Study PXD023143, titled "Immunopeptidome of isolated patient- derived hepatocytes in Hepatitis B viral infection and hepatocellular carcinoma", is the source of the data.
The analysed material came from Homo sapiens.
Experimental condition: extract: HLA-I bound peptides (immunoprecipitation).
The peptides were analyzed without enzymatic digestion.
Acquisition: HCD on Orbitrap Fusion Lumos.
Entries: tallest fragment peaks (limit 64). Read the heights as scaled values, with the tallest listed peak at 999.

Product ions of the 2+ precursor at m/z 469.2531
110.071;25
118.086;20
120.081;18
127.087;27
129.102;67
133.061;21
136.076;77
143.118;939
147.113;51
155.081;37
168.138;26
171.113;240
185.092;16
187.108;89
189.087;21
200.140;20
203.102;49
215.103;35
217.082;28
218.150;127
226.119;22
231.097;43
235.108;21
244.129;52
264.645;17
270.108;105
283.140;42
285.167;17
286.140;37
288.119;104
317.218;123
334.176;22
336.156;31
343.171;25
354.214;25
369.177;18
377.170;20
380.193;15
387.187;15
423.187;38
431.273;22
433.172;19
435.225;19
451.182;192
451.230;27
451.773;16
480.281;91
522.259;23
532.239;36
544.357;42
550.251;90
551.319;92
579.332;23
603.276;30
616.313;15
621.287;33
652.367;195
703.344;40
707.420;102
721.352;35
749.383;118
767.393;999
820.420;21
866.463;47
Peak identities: 147.113 y(1) | 218.150 y(2) | 317.218 y(3) | 480.281 y(4) | 551.319 y(5) | 652.367 y(6) | 767.393 y(7) | 866.463 y(8) | 171.113 b(2) | 286.140 b(3) | 387.187 b(4) | 621.287 b(6) | 129.102 y(1)-H2O | 200.140 y(2)-H2O | 749.383 y(7)-H2O | 369.177 b(4)-H2O | 603.276 b(6)-H2O | 143.118 a(2) | 187.108 internal VD-CO | 189.087 internal DT-CO | 215.103 internal VD | 217.082 internal DT | 235.108 internal AY | 270.108 internal DTA-H2O | 288.119 internal DTA | 334.176 internal AYV | 336.156 internal TAY | 435.225 internal TAYV | 451.182 internal DTAY | 136.076 immonium Y
Possible sequences:
1. AVDTAYVAK (confidence 99%)
Modifications: none | Elemental formula: C42H68N10O14 | Calculated monoisotopic mass: 936.4916 Da | Precursor mass error: +0.0 ppm | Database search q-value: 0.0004 | From protein: Protein YIF1A (YIF1A, O95070) | Residues: 96-104 | Species: Homo sapiens | Observed mass: 936.492 Da | Order taken from the database: none